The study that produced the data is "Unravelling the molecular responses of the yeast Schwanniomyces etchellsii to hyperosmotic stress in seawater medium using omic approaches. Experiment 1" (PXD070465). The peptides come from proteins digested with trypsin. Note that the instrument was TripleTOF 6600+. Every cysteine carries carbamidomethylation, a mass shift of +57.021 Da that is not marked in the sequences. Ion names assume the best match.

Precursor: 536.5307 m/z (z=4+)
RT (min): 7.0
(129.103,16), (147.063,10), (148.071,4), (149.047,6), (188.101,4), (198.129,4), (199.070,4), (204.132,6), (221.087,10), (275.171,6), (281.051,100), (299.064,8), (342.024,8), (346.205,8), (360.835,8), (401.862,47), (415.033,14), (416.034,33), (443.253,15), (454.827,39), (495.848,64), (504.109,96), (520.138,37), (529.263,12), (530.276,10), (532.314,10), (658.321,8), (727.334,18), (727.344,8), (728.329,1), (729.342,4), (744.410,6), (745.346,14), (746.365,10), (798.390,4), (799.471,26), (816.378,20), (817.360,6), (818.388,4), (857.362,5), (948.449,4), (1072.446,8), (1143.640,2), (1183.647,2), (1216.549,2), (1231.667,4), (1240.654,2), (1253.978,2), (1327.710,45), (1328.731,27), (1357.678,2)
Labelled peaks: {"204.132": "y2 +GK", "275.171": "y3 +A", "346.205": "y4 +A", "532.314": "y6 +SV", "799.471": "y9 +PAV", "1143.640": "y12 +ESK", "1327.710": "y14 +PS", "443.253": "y14+++", "529.263": "b6", "658.321": "b7 +E", "745.346": "b8 +S", "816.378": "b9 +A", "1216.549": "b13", "129.103": "y1-H2O", "727.334": "b8-H2O", "728.329": "b8-NH3", "798.390": "b9-H2O"}
Matches:
1) KGANASESAPSESKPAVSVAAGK (99%)
PTMs: none
Calculated mass: 2142.0917 Da
Precursor error: +0.9 ppm
Intensity explained: 26%
Cleavages seen: 11 of 22
Precursor neutral mass: 2142.094 Da
Order not shown by the fragments: K1-S6, P10-S11, E12-S13, P15-V17, S18-V19, G22-K23